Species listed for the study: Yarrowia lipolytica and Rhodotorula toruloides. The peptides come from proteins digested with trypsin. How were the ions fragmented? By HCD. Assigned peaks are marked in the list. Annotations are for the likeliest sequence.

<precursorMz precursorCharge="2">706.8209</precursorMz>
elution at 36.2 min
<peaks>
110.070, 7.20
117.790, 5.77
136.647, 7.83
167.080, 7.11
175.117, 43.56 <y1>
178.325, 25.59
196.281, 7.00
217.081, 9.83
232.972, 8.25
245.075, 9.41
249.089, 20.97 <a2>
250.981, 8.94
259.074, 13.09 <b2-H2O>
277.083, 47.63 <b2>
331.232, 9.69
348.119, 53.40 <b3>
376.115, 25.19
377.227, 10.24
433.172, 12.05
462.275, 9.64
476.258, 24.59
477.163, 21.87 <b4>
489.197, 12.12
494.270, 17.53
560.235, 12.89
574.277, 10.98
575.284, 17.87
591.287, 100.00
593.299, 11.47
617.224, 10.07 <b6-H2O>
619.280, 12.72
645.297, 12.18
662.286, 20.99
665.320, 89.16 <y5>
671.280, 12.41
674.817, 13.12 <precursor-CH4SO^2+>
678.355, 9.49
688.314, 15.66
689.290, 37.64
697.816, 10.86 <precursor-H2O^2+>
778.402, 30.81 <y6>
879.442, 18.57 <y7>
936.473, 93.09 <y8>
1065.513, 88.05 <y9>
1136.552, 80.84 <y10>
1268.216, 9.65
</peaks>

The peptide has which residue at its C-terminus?
Residue: arginine (R).

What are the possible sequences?
M[+15.9949]EAEGTLPTYER
Chance of being right: 99%
Other contenders: nothing close